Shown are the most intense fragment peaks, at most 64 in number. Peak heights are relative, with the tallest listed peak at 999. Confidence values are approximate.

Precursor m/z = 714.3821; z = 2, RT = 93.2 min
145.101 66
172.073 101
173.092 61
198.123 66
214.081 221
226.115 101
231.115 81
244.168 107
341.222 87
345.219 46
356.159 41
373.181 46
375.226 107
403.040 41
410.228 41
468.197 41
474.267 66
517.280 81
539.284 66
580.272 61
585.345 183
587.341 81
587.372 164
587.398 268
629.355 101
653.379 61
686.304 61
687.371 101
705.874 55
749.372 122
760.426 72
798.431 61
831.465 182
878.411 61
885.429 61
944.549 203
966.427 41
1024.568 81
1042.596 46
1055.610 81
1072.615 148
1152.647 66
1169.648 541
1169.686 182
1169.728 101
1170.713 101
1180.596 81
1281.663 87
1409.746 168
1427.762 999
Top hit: [Carbamidomethyl]-NSPQLASRPTATK
Confidence: more likely than not, 80%
Also possible: anything else, less likely, 20%
Neutral mass: 1426.750 Da
Annotation:
| m/z | ion |
|---|---|
| 760.426 | y7 |
| 831.465 | y8 |
| 944.549 | y9 |
| 1072.615 | y10 |
| 1169.648 | y11 |
| 585.345 | y11^2 |
| 172.073 | b1 |
| 356.159 | b3 |
| 1180.596 | b11 |
| 1281.663 | b12 |
| 1152.647 | y11-NH3 |
| 580.272 | b5-NH3 |
| 705.874 | precursor-NH3^2 |
| 1427.762 | precursor |

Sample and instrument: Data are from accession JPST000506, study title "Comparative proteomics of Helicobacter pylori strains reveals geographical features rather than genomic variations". The sample: organism: Helicobacter pylori. The protein sample was treated with trypsin for digestion.